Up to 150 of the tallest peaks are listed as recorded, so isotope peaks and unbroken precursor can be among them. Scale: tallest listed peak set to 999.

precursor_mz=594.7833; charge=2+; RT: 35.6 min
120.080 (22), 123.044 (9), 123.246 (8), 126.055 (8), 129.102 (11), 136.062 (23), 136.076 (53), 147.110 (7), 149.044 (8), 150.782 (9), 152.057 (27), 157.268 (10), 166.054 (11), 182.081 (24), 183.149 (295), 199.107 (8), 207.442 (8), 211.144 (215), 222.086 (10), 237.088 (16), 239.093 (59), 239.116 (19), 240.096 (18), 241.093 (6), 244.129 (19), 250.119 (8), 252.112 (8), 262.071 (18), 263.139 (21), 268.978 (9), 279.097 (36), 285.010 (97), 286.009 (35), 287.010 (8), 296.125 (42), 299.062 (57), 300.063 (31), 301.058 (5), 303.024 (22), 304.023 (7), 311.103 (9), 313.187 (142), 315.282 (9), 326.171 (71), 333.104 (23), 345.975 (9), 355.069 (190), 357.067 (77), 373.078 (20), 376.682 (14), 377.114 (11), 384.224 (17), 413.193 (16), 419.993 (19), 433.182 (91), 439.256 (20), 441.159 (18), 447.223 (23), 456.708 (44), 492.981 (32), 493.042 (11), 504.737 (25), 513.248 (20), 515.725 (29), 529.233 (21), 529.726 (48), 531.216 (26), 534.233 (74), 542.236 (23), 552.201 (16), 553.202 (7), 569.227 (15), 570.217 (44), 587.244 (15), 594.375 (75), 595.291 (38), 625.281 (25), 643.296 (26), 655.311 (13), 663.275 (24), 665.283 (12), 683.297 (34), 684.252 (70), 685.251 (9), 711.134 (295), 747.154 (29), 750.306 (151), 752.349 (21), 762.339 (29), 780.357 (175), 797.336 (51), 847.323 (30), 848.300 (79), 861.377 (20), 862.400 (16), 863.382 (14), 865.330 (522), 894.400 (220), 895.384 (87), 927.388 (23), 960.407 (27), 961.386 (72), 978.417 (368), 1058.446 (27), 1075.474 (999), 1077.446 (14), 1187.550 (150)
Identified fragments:
y1 +Y	182.081
y2 +N	296.125
y3 +H	433.182
y4 +T	534.233
y5 +E	663.275
y6 +S	750.306
y7 +D	865.330
y8 +L	978.417
y9 +P	1075.474
b2 +IP	211.144
b4 +LD	439.256
b8(2+)	447.223
y2-NH3	279.097
y7-H2O	847.323
y7-NH3	848.300
y8-H2O	960.407
y8-NH3	961.386
y9-NH3	1058.446
y9-H2O(2+)	529.233
y9-NH3(2+)	529.726
a2	183.149
int(TH)	239.116
int(HN)	252.112
int(PLD)	326.171
int(PLDSET)	643.296
Imm-Y	136.076
What it could be:
* IPLDSETHNY - 99%
Theoretical neutral mass: 1187.5459 Da
Species: Homo sapiens
Observed mass: 1187.552 Da
Order not shown by the fragments: none

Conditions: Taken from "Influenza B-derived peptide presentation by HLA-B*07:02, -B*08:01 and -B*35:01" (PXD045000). The sample is from Homo sapiens. Experimental condition: strain: C1R.B*35:01; material: B-lymphoblastoid cells; genotype: transfected with HLA-B*35:01; treatment: uninfected; extract: HLA class I peptides immunopurified with W6/32 antibody; fraction: pool 2. Digestion protocol: none (no protease). Instrument | Q Exactive.